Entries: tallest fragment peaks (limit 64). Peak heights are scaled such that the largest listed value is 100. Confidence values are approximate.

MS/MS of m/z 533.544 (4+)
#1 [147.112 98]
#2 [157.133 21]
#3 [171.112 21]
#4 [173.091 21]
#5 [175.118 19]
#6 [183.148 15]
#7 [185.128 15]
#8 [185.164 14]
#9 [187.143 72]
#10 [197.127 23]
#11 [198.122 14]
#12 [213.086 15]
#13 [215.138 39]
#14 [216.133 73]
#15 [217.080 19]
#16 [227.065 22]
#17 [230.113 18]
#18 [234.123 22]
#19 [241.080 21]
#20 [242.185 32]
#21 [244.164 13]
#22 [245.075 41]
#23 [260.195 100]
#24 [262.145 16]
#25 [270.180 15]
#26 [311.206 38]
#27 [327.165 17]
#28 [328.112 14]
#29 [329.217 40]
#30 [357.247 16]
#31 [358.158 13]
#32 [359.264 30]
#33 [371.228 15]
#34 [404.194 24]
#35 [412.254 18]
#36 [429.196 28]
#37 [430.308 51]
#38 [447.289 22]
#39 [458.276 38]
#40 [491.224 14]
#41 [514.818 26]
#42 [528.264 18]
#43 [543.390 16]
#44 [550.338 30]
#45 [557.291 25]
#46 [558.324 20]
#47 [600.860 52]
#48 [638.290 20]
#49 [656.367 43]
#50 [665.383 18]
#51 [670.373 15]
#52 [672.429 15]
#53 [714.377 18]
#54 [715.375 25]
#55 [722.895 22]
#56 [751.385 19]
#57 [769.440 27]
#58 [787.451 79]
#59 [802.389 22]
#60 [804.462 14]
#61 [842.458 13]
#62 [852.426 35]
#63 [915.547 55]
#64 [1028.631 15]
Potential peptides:
  SKLTQEDETALKDEIAVLK [0.99]
Formula: C92H159N23O34
Monoisotopic mass: 2130.1420 Da
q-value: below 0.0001
Order not shown by the fragments: S1-K2, T4-Q5, I15-A16
Annotated peaks: y1 = 147.112, int(AL-CO) = 157.133, int(AV) = 171.112, int(TA) = 173.091, int(AL) = 185.128, int(LT-CO) = 187.143, int(LT-H2O) = 197.127, b2-H2O = 198.122, int(LT) = 215.138, b2 = 216.133, int(ED-CO) = 217.080, int(ED-H2O) = 227.065, int(TQ) = 230.113, y2-H2O = 242.185, int(ED) = 245.075, y2 = 260.195, b3-H2O = 311.206, b3 = 329.217, int(DEI) = 358.158, y3 = 359.264, b4-H2O = 412.254, int(DEIA) = 429.196, y8++ = 458.276, y9++ = 514.818, y5 = 543.390, y10++ = 550.338, b5 = 558.324, y11++ = 600.860, y12++ = 665.383, y6 = 672.429, y13-NH3++ = 714.377, y13++ = 722.895, y7-H2O = 769.440, y7 = 787.451, b7 = 802.389, y8 = 915.547, y9 = 1028.631

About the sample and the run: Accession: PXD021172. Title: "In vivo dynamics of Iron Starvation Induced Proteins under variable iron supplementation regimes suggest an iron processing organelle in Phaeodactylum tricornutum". Source organism: Phaeodactylum tricornutum. Sample details: material: cells. The peptides come from proteins digested with trypsin. The experiment used Q Exactive Plus as its mass spectrometer.